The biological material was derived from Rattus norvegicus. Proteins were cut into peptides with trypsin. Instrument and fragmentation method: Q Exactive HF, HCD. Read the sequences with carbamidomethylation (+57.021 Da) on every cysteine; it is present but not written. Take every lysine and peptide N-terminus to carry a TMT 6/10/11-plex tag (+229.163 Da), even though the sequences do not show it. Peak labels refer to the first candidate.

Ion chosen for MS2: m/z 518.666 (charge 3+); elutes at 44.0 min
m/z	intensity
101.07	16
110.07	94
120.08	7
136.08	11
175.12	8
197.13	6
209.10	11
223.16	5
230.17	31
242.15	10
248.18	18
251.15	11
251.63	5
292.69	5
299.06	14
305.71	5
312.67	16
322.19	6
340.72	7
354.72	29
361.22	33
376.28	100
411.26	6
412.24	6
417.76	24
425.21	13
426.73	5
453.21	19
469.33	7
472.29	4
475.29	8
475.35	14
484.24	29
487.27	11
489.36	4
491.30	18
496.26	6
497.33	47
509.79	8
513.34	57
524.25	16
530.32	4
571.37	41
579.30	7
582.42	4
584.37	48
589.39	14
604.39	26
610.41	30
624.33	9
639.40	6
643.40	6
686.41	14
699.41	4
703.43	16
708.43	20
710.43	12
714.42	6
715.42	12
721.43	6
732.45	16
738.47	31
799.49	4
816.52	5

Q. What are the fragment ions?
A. 376.28 -> y1, 475.35 -> y2, 589.39 -> y3, 703.43 -> y4, 816.52 -> y5, 497.33 -> b3, 610.41 -> b4, 738.47 -> b5, 686.41 -> y4-NH3, 799.49 -> y5-NH3, 469.33 -> a3, 101.07 -> immonium Q, 230.17 -> cleaved tag

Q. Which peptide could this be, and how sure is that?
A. GPILQLNNVK
Certainty: 0.99
Likely co-fragmented peptide: LLDHLQLDK, 3+, precursor 518.32. Ions: 491.30 -> y2, 571.37 -> b3, 604.39 -> y3, 708.43 -> b4, 732.45 -> y4